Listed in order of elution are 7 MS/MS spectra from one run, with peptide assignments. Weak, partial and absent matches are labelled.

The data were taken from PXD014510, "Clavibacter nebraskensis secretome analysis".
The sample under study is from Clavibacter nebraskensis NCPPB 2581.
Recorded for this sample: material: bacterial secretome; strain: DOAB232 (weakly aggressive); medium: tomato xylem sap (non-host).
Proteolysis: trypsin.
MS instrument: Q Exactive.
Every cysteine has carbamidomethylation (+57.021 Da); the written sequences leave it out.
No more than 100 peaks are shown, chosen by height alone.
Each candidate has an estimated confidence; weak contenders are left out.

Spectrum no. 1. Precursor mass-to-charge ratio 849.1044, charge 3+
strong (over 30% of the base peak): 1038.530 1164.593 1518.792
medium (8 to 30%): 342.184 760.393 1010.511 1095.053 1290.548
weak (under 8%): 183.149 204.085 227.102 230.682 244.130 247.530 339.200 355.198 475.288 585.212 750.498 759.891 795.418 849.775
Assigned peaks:
227.102	int(PE)
339.200	int(PLQ)
342.184	b3
355.198	int(PEK)
475.288	y4
759.891	y13++
795.418	y14++
1010.511	b10-NH3
1038.530	y19++
1164.593	y10
1518.792	y13
Interpretation: MPLQGTTVQAPEKPTQFTDTQVK
How sure: very likely
Lower-ranked matches: none found
Backbone bonds with an ion: 6 of 22
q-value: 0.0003
Order not shown by the fragments: M1-L3, G5-Q9, P11-K13, P14-D19, T20-K23

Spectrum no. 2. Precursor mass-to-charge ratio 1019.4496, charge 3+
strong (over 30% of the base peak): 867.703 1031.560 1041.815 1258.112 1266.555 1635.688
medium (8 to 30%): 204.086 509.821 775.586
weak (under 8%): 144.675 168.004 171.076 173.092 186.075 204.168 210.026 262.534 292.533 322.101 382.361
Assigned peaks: -
Interpretation: unknown

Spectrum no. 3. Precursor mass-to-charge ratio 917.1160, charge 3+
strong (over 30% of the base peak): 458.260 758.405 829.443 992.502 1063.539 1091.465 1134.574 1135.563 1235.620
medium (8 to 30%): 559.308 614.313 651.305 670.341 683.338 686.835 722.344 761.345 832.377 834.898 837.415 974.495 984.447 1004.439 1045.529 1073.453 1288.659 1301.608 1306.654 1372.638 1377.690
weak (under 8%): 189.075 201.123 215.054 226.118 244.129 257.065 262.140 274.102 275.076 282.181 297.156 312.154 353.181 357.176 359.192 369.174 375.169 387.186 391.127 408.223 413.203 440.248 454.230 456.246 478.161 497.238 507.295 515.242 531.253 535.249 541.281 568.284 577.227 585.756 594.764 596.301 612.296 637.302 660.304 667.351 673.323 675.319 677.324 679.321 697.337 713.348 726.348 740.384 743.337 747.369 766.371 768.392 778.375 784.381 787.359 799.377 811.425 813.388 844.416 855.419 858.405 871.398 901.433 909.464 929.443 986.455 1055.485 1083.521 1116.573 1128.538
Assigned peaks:
244.129	y2-H2O
262.140	y2
274.102	b3
282.181	int(PLA)
312.154	int(PVD)
357.176	int(DIQ)
359.192	a4
369.174	b4-H2O
375.169	int(QVM[Oxidation])
387.186	b4
391.127	int(M[Oxidation]AGD)
413.203	int(DSPL)
440.248	y4-H2O
456.246	int(DIQV)
458.260	y4
497.238	b5-H2O
515.242	b5
559.308	y5
596.301	b6-H2O
614.313	b6
670.341	y6-NH3
740.384	y7-H2O
743.337	b7-H2O
758.405	y7
761.345	b7
811.425	y8-H2O
829.443	y8
832.377	b8
871.398	b9-H2O
974.495	y9-H2O
992.502	y9
1004.439	b10
1045.529	y10-H2O
1063.539	y10
1073.453	b11-H2O
1091.465	b11
1116.573	y11-H2O
1134.574	y11
1235.620	y12
1288.659	y13-H2O
1301.608	b13
1306.654	y13
1372.638	b14
1377.690	y14
Interpretation: SADIQVM[Oxidation]AGDSPLAAATAAYAAQTPVDK
How sure: near certain
Lower-ranked matches: none found
Backbone bonds with an ion: 20 of 27
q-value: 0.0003
Order not shown by the fragments: S1-D3, G9-D10, P12-L13, A22-Q23, P25-V26, D27-K28

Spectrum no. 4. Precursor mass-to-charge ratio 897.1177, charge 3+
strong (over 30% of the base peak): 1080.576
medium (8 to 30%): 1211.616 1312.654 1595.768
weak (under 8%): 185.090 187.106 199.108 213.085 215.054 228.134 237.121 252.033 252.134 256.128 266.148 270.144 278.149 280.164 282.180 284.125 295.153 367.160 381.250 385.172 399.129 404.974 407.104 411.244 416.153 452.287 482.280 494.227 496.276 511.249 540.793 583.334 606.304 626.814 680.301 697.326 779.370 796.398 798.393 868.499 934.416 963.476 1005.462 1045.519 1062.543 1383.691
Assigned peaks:
185.090	int(DP-CO)
213.085	int(DP)
228.134	int(LN)
282.180	int(PAI)
284.125	int(DPA)
295.153	y2-NH3
381.250	int(PAIV)
385.172	int(PDAT)
399.129	b3-NH3
411.244	y3
416.153	b3
452.287	int(PAIVA)
482.280	y4
540.793	y10++
583.334	y5
606.304	y11++
680.301	b6-NH3
697.326	b6
779.370	b7-NH3
796.398	b7
798.393	y15++
868.499	y8
963.476	b9-NH3
1080.576	y10
1211.616	y11
1312.654	y12
1383.691	y13
1595.768	y15
Interpretation: WNDPAIVALNPDATMPDATITAVHR
How sure: very likely
Lower-ranked matches: none found
Backbone bonds with an ion: 12 of 24
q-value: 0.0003
Order not shown by the fragments: W1-D3, P4-I6, A8-N10, P11-D12, P16-D17, A18-I20, V23-R25

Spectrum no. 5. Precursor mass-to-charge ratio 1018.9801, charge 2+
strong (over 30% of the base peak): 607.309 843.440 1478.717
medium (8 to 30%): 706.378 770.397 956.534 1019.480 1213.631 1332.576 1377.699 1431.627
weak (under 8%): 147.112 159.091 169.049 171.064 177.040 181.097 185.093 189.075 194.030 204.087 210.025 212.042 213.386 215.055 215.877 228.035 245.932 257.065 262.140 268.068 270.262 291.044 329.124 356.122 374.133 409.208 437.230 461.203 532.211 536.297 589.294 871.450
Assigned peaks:
147.112	y1
159.091	Imm-W
262.140	y2
356.122	b5-H2O
374.133	b5
409.208	y3
437.230	int(WIH)
461.203	int(PTFD)
536.297	int(WIHV)
589.294	y5-H2O
607.309	y5
706.378	y6
843.440	y7
956.534	y8
1213.631	y10
Interpretation: GGGSDWTYAWIHVPTFDK
How sure: very likely
Lower-ranked matches: none found
Backbone bonds with an ion: 9 of 17
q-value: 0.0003
Order not shown by the fragments: G1-D5, W6-Y8, A9-W10, P14-T15

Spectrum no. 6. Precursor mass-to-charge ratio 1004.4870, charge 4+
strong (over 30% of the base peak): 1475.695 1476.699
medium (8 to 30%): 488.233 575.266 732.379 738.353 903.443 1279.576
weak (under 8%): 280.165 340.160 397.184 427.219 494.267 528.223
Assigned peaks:
340.160	int(PQN)
397.184	int(GPQN)
427.219	int(PSLE)
488.233	y4
575.266	y5
732.379	b14-H2O++
738.353	y13++
903.443	y8
1279.576	y11
1475.695	y13
1476.699	y13 isotope
Interpretation: FAPSLEGVAPVHIYEAMVTGPQNMPVFNDTNISPEDK
How sure: toss-up
Lower-ranked matches: none found

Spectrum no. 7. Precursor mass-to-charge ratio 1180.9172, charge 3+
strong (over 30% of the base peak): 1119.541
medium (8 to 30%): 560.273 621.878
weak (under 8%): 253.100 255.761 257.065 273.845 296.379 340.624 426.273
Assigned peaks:
426.273	b5
560.273	y11++
1119.541	y11
Interpretation: AALGIPAEAPNIEGYLFPATYDFPPGTSATDM[Oxidation]VK
How sure: toss-up
Lower-ranked matches: none found